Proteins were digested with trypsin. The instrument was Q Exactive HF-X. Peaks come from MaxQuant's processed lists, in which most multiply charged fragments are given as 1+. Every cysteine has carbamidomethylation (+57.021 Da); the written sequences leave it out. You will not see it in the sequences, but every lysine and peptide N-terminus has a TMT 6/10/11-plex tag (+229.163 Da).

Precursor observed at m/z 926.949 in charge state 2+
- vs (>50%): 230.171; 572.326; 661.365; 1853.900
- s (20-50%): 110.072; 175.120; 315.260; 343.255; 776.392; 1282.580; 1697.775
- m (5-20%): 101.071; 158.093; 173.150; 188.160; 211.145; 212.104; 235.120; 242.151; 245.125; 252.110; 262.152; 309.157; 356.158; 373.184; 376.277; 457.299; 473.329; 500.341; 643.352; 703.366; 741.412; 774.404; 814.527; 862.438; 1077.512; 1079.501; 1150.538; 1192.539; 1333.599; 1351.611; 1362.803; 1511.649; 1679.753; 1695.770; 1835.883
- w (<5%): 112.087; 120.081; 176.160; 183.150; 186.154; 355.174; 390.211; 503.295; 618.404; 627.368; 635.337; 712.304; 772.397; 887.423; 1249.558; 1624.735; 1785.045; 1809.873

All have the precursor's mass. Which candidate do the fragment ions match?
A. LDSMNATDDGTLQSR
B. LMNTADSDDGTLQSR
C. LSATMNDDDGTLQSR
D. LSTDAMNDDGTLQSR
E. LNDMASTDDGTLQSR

E fits best.

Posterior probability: 99%
Identified fragments:
101.07 immonium Q
112.09 immonium R-NH3
158.09 y1-NH3
175.12 y1
230.17 cleaved tag
242.15 int. LQ
245.13 y2-NH3
262.15 y2
315.26 a1
343.26 b1
373.18 y3-NH3
390.21 y3
457.30 b2
503.30 y4
572.33 b3
643.35 y6-H2O
661.37 y6
703.37 b4
774.40 b5
776.39 y7
1077.51 b8
1079.50 y10
1150.54 y11
1192.54 b9
1249.56 b10